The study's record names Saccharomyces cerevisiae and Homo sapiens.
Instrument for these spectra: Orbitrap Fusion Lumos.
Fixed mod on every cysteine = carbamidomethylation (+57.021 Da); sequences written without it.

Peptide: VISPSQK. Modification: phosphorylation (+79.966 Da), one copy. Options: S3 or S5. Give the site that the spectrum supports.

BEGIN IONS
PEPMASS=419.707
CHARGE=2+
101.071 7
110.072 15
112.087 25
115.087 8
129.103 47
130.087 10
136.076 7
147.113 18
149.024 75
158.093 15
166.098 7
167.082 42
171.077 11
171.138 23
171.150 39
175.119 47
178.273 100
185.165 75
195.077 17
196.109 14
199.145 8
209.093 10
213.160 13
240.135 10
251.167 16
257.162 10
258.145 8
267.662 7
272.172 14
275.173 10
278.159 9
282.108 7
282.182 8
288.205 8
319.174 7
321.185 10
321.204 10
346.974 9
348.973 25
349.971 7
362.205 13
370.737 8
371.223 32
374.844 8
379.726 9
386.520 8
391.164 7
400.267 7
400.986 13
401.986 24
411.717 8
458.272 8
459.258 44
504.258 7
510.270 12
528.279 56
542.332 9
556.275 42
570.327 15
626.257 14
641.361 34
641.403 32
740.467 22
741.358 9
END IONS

The position is S3, as in VIS(ph)PSQK. Localization to S3 is in line with y3 at 362.205 and y4 at 459.258; localization to S5 is not.

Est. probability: 99%
Fragment matches: 101.071 (Imm-Q); 129.103 (y1-H2O); 130.087 (y1-NH3); 147.113 (y1); 185.165 (a2); 213.160 (b2); 257.162 (y2-H2O); 258.145 (y2-NH3); 275.173 (y2); 282.182 (b3-H3PO4); 321.185 (y6-H3PO4++); 362.205 (y3); 459.258 (y4); 528.279 (y5-H3PO4); 626.257 (y5); 641.361 (y6-H3PO4)